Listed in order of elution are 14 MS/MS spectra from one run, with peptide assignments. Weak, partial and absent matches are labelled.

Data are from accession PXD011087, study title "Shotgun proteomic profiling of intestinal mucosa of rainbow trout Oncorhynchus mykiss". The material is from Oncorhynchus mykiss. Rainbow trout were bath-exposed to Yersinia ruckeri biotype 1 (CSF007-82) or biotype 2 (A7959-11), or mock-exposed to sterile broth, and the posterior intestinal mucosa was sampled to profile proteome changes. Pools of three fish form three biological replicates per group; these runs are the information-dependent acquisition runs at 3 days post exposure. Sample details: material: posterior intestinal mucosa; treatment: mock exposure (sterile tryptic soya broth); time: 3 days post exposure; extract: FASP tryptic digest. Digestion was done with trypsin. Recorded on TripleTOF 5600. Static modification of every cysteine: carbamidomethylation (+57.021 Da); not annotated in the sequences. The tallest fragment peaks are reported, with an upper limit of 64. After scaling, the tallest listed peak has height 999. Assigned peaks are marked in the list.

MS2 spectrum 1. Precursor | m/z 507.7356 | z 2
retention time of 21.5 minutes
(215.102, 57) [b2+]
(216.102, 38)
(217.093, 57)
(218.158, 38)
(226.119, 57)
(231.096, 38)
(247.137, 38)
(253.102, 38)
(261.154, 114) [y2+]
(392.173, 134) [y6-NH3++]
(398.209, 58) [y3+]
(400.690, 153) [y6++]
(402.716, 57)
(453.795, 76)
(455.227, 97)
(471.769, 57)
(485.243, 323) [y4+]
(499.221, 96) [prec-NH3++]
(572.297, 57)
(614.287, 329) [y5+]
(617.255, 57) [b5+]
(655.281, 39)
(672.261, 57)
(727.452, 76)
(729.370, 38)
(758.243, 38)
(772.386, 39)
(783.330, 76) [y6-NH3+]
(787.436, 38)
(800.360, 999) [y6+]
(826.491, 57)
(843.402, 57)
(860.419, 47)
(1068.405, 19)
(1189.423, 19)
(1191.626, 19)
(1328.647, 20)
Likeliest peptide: DVWESHNK (confidence 0.99)
Explained intensity: 66%
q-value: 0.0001
From protein: Serine hydroxymethyltransferase (A0A8K9VCE1)
Position in protein: 14-21
Order taken from the database: D1-V2, N7-K8

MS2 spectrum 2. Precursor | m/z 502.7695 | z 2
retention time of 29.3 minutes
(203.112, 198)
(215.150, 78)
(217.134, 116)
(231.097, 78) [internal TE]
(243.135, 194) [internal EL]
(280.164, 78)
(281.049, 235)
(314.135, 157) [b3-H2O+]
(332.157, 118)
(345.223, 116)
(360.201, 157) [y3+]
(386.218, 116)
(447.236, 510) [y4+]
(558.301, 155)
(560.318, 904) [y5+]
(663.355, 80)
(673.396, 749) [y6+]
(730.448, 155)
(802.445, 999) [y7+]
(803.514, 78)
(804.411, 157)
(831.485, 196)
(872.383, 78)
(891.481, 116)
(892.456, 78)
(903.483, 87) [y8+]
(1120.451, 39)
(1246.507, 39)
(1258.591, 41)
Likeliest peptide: TTELISANR (confidence 0.99)
Explained intensity: 63%
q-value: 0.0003
Order taken from the database: A7-R9

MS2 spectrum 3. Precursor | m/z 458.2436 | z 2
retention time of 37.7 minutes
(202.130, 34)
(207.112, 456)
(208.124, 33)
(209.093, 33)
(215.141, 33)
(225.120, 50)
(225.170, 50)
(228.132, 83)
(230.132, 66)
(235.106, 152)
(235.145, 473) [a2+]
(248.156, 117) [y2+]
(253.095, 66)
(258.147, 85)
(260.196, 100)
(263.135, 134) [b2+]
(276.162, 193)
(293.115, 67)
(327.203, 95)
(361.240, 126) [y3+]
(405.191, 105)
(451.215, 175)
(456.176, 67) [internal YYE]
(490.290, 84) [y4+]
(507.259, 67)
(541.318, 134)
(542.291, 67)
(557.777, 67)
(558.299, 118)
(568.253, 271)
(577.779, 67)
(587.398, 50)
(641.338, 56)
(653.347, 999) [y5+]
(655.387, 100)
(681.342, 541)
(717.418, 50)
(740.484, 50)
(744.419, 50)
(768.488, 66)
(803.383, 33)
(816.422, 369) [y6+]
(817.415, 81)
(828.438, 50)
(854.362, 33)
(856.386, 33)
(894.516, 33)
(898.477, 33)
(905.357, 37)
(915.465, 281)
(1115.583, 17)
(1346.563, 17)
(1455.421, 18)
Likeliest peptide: VYYELTK (confidence 0.98)
Explained intensity: 36%
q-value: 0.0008
Order taken from the database: T6-K7

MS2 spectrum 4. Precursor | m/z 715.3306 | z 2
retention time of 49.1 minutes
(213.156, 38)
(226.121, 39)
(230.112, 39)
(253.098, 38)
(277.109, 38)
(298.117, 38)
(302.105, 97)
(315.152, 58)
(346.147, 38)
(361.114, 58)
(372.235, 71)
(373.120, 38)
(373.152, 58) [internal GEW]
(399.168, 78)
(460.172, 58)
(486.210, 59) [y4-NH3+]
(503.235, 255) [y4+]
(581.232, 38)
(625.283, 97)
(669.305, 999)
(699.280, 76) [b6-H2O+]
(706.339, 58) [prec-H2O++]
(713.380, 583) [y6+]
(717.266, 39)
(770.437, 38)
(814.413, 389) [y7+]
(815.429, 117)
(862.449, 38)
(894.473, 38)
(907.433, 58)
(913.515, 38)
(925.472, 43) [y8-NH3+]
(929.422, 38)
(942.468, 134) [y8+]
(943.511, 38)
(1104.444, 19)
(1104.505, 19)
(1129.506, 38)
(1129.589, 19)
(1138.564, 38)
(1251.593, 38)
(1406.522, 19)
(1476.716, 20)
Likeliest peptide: DGEWQTPLPACR (confidence 0.90)
Explained intensity: 40%
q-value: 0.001
Order taken from the database: D1-W4, P7-L8, P9-R12

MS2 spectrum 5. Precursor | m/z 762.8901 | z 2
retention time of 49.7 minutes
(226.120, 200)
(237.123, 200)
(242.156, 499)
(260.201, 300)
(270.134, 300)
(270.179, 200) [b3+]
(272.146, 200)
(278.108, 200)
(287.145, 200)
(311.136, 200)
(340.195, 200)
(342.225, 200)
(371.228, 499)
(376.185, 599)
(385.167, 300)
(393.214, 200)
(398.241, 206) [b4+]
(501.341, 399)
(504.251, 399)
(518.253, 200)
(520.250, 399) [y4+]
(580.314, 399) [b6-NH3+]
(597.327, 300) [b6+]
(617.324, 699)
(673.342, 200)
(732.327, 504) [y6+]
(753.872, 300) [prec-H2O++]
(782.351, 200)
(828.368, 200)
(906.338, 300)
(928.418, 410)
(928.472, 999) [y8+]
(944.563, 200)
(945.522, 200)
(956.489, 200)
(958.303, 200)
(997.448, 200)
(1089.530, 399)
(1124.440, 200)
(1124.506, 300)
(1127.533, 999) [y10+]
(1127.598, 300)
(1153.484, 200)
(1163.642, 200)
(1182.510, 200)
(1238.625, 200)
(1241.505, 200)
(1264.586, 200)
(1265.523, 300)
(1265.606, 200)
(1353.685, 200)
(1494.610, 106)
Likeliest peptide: VGLQAQPVPDDMVR (confidence 0.90)
Explained intensity: 27%
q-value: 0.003
Order taken from the database: V1-L3, A5-Q6, P7-V8, P9-D10, D11-R14

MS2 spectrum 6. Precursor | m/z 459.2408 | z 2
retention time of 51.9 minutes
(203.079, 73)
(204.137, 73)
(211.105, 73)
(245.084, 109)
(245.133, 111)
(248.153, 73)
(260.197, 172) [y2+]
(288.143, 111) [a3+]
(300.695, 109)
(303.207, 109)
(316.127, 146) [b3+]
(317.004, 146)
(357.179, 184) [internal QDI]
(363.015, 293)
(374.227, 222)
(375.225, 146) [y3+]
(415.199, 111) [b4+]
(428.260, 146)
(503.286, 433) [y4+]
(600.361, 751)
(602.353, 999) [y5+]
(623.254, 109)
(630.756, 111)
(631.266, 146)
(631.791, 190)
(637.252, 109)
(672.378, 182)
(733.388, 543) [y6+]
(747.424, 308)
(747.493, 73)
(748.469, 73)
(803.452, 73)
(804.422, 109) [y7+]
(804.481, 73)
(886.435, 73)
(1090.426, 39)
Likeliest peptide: [Acetyl]-AAMVQDIK (confidence 0.99)
Explained intensity: 43%
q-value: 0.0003
From protein: Receptor expression-enhancing protein (reep5, A0A8C7VFT4)
Position in protein: 2-9
Order taken from the database: I7-K8

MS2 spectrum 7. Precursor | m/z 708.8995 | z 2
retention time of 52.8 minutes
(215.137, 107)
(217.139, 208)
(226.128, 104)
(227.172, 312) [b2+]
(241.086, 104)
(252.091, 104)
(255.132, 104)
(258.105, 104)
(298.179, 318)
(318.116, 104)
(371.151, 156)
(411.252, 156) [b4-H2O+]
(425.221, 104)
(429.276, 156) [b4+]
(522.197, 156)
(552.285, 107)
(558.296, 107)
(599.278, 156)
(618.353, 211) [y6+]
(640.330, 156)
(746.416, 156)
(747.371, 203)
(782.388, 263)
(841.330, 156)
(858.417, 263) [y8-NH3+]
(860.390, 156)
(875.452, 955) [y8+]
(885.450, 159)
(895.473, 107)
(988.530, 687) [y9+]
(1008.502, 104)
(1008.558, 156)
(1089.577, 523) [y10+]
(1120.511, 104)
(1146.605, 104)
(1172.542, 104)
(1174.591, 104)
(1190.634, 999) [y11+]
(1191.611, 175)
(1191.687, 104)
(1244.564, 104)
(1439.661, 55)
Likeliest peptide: LLTTLQEEASIAK (confidence 0.90)
Explained intensity: 49%
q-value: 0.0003
Order taken from the database: Q6-E7, E8-K13

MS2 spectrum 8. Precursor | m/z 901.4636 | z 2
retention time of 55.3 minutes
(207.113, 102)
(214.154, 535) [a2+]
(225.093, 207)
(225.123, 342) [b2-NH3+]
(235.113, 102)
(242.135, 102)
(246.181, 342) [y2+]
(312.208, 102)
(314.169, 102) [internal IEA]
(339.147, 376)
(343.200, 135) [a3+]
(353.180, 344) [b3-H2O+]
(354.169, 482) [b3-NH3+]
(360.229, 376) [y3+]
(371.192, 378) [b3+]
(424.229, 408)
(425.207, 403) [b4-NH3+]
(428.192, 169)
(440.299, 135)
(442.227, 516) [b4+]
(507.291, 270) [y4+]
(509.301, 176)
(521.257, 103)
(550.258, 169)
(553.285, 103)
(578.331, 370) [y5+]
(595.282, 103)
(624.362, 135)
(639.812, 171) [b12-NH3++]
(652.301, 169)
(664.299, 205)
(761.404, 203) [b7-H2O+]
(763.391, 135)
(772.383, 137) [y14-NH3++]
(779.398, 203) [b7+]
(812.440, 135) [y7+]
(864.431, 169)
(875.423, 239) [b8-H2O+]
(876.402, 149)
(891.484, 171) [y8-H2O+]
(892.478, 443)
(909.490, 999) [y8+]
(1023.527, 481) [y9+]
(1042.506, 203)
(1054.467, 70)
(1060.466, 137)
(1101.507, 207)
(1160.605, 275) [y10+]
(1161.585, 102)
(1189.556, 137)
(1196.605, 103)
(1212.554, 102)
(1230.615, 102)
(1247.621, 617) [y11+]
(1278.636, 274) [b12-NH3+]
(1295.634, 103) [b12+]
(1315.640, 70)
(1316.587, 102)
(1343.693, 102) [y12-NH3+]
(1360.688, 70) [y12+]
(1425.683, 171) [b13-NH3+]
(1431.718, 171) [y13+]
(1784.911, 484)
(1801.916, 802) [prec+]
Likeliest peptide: QIEAISHNPSFAFNVK (confidence 0.99)
Explained intensity: 64%
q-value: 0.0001
Order taken from the database: Q1-E3, S10-F11, V15-K16

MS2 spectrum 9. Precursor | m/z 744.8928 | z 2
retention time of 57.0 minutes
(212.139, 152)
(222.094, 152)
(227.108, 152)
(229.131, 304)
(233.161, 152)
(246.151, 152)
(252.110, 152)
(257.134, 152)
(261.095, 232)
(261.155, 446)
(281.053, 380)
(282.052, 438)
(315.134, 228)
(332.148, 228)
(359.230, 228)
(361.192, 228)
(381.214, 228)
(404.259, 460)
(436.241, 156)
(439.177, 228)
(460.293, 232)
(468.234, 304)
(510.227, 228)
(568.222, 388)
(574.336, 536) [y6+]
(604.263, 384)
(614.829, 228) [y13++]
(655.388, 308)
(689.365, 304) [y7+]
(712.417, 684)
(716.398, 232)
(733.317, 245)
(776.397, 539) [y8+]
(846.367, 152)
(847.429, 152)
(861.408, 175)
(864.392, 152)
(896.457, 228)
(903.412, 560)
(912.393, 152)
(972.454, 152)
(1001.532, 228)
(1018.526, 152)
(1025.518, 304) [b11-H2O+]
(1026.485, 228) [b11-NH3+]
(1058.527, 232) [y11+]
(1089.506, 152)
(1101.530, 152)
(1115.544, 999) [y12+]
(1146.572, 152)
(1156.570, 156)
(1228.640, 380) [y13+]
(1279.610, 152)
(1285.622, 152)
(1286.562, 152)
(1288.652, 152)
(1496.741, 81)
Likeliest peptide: FLLGGPQSDAGLTGR (confidence 0.90)
Explained intensity: 25%
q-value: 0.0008
Order taken from the database: F1-L2, G5-Q7, A10-R15

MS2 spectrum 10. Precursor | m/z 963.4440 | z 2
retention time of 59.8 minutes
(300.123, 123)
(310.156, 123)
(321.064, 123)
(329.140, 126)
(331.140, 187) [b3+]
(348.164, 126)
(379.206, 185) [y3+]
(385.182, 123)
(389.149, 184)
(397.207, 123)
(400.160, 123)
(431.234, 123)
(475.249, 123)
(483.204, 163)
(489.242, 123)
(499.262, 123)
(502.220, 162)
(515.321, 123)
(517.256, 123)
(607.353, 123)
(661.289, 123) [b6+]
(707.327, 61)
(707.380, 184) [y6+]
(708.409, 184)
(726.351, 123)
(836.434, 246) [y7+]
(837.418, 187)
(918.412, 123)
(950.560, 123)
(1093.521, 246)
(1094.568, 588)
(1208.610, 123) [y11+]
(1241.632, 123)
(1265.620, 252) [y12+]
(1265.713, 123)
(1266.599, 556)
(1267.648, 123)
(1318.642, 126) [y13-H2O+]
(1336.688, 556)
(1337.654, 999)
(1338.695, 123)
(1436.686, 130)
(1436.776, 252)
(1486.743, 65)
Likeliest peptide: GLCCVAGDGSIETNIGFR (confidence 0.90)
Explained intensity: 17%
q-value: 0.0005
Order taken from the database: G1-C3, C4-A6, D8-I11, T13-I15, G16-R18

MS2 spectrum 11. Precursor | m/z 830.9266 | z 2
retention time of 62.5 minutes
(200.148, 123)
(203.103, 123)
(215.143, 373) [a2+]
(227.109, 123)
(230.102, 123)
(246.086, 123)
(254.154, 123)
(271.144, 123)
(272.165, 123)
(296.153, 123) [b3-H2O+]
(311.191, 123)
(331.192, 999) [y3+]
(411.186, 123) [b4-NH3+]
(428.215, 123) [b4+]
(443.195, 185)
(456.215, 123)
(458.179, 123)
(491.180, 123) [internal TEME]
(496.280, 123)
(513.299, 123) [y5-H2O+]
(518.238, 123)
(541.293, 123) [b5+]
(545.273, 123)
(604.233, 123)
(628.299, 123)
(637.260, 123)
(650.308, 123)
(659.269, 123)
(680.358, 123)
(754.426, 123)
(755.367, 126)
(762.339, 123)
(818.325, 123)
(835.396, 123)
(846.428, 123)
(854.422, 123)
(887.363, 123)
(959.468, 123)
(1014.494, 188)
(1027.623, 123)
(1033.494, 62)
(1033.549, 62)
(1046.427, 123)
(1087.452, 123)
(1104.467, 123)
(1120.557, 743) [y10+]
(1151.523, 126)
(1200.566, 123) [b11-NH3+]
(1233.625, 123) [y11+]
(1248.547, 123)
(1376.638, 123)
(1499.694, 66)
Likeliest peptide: ELANITEMEVSIPSK (confidence 0.60)

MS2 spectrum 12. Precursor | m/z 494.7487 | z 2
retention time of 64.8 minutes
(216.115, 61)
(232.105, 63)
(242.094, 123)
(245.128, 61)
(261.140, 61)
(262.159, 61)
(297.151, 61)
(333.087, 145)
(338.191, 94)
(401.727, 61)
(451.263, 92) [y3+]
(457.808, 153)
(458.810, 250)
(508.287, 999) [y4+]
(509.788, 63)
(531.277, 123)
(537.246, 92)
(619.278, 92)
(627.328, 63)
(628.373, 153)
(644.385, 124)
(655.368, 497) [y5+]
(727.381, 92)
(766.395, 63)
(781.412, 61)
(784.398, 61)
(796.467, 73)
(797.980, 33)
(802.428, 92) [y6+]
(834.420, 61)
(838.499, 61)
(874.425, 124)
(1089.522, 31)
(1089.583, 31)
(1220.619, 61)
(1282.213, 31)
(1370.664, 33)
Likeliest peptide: EGFFGLYR (confidence 0.99)
Explained intensity: 38%
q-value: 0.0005
Order taken from the database: E1-G2, L6-R8

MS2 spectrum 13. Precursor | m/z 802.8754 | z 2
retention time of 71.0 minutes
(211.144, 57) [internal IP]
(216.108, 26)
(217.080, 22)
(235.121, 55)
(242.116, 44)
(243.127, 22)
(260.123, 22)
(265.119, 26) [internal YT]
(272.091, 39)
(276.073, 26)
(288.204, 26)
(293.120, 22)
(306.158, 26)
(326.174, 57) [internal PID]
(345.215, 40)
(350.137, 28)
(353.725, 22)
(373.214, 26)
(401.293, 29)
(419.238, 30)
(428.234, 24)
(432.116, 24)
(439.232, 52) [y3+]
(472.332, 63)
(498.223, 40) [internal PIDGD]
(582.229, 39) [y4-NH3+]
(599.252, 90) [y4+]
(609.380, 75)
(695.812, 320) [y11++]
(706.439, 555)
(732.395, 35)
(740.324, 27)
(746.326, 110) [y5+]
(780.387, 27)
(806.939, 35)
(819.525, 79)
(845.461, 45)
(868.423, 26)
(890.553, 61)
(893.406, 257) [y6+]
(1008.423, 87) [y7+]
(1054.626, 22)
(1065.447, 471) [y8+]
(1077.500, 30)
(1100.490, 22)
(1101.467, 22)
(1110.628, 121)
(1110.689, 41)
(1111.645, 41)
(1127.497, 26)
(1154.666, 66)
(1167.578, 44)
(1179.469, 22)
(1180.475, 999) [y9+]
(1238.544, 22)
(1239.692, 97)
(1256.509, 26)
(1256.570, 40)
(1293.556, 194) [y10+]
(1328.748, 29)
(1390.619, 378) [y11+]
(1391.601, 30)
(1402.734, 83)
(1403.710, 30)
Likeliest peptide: TIPIDGDFFCYTR (confidence 0.99)
Explained intensity: 57%
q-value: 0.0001
Order taken from the database: T1-I2, Y11-R13

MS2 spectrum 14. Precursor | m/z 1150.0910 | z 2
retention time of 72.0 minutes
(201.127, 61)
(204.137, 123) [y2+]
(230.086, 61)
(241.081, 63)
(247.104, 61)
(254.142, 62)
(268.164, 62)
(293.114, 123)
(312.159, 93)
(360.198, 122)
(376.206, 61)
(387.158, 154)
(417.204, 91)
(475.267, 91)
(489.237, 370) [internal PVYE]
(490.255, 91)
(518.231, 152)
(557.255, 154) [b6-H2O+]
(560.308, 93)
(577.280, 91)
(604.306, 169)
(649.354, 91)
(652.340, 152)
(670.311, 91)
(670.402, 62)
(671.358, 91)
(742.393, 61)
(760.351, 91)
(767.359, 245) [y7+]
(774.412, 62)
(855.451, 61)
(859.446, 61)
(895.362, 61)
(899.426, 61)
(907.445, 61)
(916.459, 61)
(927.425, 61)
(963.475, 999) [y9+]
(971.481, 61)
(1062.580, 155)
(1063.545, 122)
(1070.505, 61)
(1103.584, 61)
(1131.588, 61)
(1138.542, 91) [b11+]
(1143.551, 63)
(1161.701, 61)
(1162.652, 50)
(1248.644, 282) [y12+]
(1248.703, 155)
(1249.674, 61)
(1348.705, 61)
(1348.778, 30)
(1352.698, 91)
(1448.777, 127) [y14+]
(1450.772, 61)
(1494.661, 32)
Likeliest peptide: GLTSDTIYTVSVVPVYEVGDGK (confidence 0.90)
Explained intensity: 37%
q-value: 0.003
From protein: Collagen alpha-1(XII) chain (GSONMT00009859001, A0A060X560)
Position in protein: 1985-2006
Order taken from the database: G1-Y8, T9-V10, P14-V15, Y16-D20, G21-K22